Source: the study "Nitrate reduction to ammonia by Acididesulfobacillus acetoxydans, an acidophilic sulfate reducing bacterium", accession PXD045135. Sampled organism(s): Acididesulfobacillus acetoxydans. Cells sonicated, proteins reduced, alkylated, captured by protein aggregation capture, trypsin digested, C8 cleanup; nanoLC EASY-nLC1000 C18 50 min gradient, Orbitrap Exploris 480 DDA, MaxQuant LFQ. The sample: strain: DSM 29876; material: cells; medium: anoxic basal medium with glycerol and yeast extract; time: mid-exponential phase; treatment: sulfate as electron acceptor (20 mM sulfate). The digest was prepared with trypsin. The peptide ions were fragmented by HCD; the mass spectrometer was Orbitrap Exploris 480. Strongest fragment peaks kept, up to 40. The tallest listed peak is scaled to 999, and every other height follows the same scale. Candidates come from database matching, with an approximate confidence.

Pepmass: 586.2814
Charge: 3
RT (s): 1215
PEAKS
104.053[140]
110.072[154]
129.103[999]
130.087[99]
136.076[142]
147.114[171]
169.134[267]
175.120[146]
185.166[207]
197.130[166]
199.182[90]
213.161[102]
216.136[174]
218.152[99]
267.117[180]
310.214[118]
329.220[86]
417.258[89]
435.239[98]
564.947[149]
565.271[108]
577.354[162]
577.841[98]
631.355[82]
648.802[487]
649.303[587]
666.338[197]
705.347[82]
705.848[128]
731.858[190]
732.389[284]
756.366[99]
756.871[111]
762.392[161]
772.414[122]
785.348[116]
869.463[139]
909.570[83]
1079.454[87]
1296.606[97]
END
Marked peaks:
* 104.053 = immonium M
* 110.072 = immonium H
* 136.076 = immonium Y
* 175.120 = y(1)
* 267.117 = a(2)
* 417.258 = y(4)
* 435.239 = y(8)^2
* 564.947 = precursor-CH4SO^3
* 631.355 = y(6)
* 666.338 = y(12)^2
* 731.858 = y(13)^2
* 732.389 = y(7)
* 869.463 = y(8)
Peptide call: M[Oxidation]FMGEYLHTVDGKGR 0.90; else MFM[Oxidation]GEYLHTVDGKGR 0.05
The site of the modification is ambiguous.
PTMs: oxidation on M1 | Formula: C76H117N21O23S2 | Monoisotopic mass: 1755.8073 Da | Precursor mass error: +8.6 ppm | Intensity explained: 28% | Protein match: Transcriptional regulator MraZ (mraZ, A0A8S0Y078) | Order taken from the database: M1-F2, G4-L7, V10-D11, G12-G14